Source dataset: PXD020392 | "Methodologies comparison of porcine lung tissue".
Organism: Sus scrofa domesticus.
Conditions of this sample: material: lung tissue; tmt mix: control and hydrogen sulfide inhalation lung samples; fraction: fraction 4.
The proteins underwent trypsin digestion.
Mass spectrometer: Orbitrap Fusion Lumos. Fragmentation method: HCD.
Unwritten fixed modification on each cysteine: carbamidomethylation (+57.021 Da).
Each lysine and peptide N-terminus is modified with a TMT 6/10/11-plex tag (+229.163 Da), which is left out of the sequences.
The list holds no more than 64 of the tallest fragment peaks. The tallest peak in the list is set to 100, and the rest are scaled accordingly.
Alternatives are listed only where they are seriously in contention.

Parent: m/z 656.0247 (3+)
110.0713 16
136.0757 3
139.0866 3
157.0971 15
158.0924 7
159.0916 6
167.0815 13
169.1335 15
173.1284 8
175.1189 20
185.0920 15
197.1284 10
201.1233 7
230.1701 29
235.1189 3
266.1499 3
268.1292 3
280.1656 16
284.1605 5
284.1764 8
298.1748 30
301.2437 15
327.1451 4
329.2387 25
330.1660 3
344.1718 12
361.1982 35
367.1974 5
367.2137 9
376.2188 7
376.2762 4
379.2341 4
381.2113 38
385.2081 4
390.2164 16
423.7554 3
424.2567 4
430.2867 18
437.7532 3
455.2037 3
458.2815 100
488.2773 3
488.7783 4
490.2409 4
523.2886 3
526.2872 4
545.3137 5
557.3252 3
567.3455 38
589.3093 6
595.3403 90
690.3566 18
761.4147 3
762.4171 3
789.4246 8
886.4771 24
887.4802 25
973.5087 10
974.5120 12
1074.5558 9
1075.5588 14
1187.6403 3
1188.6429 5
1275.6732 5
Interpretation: VEHPSLTSPVTVEWR (confidence 0.99)
Modifications: only the fixed ones
Calculated mass: 1965.0523 Da
Error: +0.0 ppm
Share of listed intensity explained: 85%
Bonds covered: 13 of 14
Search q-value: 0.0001
Measured neutral mass: 1965.052 Da
Order not fixed by the main ion series: P4-S5
Annotation: 175.1189 is y1; 361.1982 is y2; 490.2409 is y3; 589.3093 is y4; 690.3566 is y5; 789.4246 is y6; 886.4771 is y7; 973.5087 is y8; 1074.5558 is y9; 1187.6403 is y10; 329.2387 is b1; 458.2815 is b2; 595.3403 is b3; 298.1748 is b3(2+); 390.2164 is b5(2+); 158.0924 is y1-NH3; 344.1718 is y2-NH3; 761.4147 is b5-H2O; 381.2113 is b5-H2O(2+); 437.7532 is b6-H2O(2+); 488.2773 is b7-H2O(2+); 887.4802 is b14-H2O(2+); 301.2437 is a1; 430.2867 is a2; 567.3455 is a3; 157.0971 is PS-CO internal; 167.0815 is PS-H2O internal; 169.1335 is PV-CO internal; 173.1284 is SL-CO internal; 185.0920 is PS internal; 197.1284 is PV internal; 201.1233 is SL internal; 235.1189 is HP internal; 266.1499 is SPV-H2O internal; 284.1605 is SPV internal; 330.1660 is TVE internal; 385.2081 is TSPV internal; 526.2872 is PVTVE internal; 110.0713 is H immonium; 159.0916 is W immonium; 230.1701 is cleaved tag; 488.7783 is b7-H2O(2+)+i